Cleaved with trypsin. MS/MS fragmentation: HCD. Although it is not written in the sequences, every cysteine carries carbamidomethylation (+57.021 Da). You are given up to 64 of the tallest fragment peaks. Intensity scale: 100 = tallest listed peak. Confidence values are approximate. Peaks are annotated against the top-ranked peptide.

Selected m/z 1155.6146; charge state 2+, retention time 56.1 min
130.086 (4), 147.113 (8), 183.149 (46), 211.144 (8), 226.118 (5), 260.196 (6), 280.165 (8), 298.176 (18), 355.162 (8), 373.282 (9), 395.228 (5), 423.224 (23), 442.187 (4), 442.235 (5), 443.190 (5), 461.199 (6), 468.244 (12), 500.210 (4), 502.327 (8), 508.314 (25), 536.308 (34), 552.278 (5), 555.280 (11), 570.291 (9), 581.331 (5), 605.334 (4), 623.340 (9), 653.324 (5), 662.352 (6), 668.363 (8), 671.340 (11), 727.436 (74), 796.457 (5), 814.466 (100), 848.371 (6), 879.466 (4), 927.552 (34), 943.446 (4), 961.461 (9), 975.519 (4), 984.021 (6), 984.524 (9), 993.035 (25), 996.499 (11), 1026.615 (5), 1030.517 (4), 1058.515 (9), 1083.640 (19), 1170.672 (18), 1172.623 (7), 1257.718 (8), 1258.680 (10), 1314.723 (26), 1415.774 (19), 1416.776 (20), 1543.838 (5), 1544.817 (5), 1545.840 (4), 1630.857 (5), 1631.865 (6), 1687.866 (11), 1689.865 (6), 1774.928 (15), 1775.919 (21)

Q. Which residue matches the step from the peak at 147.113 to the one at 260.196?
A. Between the peaks lies a gap of 113.083, matching leucine or isoleucine (L/I), for which the residue mass is 113.084.

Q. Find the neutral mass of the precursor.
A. 2309.215 Da, the result of (m/z minus 1.00728) times 2.

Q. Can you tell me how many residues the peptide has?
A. 23 residues long.

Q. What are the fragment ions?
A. 147.113: y1 | 260.196: y2 | 373.282: y3 | 502.327: y4 | 727.436: y6 | 814.466: y7 | 927.552: y8 | 1026.615: y9 | 1083.640: y10 | 1170.672: y11 | 1257.718: y12 | 1314.723: y13 | 1415.774: y14 | 1543.838: y15 | 1630.857: y16 | 1774.928: y18 | 993.035: y20++ | 423.224: b4 | 536.308: b5 | 623.340: b6 | 996.499: b10 | 130.086: y1-NH3 | 796.457: y7-H2O | 984.021: y20-H2O++ | 984.524: y20-NH3++ | 605.334: b6-H2O | 662.352: b7-H2O | 298.176: a3 | 395.228: a4 | 508.314: a5 | 183.149: int LP-CO | 211.144: int LP | 226.118: int PQ | 355.162: int PQE | 468.244: int PQEL | 570.291: int PISGSQ | 581.331: int PQELL | 1416.776: y14 isotope | 1631.865: y16 isotope | 1775.919: y18 isotope

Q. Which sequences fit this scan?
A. (pyro)-QTLPISGSQTGSSGVISPQELLK
P(correct): 99%

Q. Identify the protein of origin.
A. mRNA-decapping enzyme 1B (DCP1B, Q8IZD4), residues 432 to 454.

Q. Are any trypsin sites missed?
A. Missed cleavages: none.